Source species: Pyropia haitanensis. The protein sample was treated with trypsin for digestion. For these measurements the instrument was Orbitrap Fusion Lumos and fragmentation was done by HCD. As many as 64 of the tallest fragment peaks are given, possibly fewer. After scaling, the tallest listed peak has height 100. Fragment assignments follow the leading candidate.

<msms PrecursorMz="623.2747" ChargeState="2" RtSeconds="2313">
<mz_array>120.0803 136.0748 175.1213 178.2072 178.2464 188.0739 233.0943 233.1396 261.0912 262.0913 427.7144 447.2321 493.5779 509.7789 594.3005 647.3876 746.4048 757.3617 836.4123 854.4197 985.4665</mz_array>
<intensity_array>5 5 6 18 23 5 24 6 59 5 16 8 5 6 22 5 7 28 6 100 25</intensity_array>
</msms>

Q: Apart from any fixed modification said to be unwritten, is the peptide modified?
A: Negative.

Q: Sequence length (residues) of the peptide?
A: 10 residues in total.

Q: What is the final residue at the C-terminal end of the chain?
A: R, arginine.

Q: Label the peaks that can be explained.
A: y1 (175.1213); y4 (447.2321); y5 (594.3005); y6 (757.3617); y7 (854.4197); y7 2+ (427.7144); y8 (985.4665); b2 (261.0912); y7-H2O (836.4123); a2 (233.0943); immonium F (120.0803); immonium Y (136.0748)

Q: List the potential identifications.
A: {"MEMPYFSNAR": "99%"}

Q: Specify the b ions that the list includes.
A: b2.